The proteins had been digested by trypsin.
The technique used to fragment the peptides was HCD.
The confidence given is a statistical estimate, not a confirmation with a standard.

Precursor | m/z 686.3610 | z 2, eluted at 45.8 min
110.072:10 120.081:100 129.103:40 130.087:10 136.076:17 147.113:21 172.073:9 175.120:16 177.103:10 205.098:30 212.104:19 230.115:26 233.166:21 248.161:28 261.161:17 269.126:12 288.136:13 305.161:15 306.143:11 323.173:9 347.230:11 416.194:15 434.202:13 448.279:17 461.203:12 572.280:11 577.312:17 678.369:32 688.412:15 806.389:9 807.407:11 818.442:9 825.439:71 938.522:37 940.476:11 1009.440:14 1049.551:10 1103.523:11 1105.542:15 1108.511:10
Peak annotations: y1 = 147.113, y2 = 248.161, y3 = 347.230, y4 = 448.279, y6 = 678.369, y7 = 825.439, y8 = 938.522, b2 = 205.098, b3 = 306.143, b4 = 434.202, y1-H2O = 129.103, y1-NH3 = 130.087, y9-NH3 = 1049.551, b3-H2O = 288.136, b4-H2O = 416.194, a2 = 177.103, internal TQ-H2O = 212.104, internal TQ = 230.115, internal IF-CO = 233.166, internal IF = 261.161, imm F = 120.081
Interpretation: FGTQIFTETVTK - secure, 99%
Modified residues: none | Formula: C63H98N14O20 | Calculated monoisotopic mass: 1370.7082 Da | Precursor mass error: -0.5 ppm | Explained intensity: 70% | Cleavages seen: 9 of 11 | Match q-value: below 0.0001